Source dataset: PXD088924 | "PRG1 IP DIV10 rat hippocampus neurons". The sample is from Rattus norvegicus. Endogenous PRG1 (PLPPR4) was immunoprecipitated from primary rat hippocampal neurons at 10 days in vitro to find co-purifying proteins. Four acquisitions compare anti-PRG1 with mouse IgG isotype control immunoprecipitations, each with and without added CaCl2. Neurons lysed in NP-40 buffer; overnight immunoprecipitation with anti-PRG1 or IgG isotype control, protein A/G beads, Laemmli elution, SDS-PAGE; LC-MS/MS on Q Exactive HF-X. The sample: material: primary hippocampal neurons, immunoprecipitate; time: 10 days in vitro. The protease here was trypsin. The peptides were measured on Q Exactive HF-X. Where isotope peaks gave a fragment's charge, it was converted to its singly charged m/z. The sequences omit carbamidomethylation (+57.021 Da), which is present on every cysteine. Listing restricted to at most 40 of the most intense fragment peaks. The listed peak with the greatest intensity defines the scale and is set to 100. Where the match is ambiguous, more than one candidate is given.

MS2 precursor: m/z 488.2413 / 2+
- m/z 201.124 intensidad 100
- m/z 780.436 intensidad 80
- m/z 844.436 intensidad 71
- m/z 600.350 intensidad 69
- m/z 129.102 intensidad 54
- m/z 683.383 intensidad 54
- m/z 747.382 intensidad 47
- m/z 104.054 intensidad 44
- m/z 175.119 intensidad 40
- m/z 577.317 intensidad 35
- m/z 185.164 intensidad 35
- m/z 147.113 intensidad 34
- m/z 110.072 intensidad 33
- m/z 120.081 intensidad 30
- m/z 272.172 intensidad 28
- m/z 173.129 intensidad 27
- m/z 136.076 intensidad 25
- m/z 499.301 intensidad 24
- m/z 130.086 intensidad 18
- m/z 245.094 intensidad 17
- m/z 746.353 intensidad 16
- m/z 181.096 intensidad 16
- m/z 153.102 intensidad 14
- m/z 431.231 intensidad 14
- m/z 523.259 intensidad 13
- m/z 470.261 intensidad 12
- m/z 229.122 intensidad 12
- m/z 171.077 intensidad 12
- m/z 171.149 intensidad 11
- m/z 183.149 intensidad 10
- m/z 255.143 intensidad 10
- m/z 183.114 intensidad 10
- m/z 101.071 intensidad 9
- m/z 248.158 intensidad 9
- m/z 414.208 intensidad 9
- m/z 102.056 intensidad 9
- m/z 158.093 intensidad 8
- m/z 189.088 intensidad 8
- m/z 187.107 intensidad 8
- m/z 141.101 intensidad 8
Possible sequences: {"MPM(ox)TNIPR": 0.99}
Modified residues: oxidation on M3 | Molecular formula: C40H70N12O12S2 | Calculated monoisotopic mass: 974.4678 Da | Precursor error: +0.3 ppm | Matched intensity: 45% | Neutral mass: 974.468 Da | Order not shown by the fragments: N5-I6
Ions assigned:
780.44  y7-CH4SO
844.44  y7
600.35  y5
683.38  y6-CH4SO
747.38  y6
104.05  M immonium
175.12  y1
272.17  y2
499.30  y4
255.14  y2-NH3
414.21  y7-NH3^2
158.09  y1-NH3